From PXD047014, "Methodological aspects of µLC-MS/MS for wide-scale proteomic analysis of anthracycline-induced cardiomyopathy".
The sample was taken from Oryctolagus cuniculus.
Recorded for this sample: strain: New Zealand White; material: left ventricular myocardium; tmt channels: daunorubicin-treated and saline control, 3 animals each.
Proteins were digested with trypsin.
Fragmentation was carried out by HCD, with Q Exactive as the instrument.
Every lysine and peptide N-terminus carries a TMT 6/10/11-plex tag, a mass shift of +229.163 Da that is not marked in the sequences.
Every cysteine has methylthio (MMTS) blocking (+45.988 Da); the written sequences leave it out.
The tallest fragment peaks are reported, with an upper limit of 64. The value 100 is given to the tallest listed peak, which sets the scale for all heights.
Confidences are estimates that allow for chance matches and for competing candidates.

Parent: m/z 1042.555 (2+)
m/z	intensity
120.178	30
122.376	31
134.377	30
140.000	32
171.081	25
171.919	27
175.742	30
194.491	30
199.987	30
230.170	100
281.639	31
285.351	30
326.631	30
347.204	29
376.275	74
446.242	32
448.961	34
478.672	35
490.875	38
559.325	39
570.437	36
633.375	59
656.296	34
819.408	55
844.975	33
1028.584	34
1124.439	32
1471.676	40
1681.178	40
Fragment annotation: whole tag 230.170 | y1+ 376.275 | b2+ 446.242 | b3+ 559.325 | y4+ 633.375 | b5+ 819.408
Proposed peptide: ESLEMLATFAEGAEK 0.90
Modified residues: only the fixed ones; Formula: C86[13C]8H152N18[15N]2O30S; Theoretical neutral mass: 2083.0913 Da; Explained intensity: 33%; Bond coverage: 5 of 14; Taxon: Oryctolagus cuniculus; Order taken from the database: E1-S2, E4-M5, L6-E11, G12-E14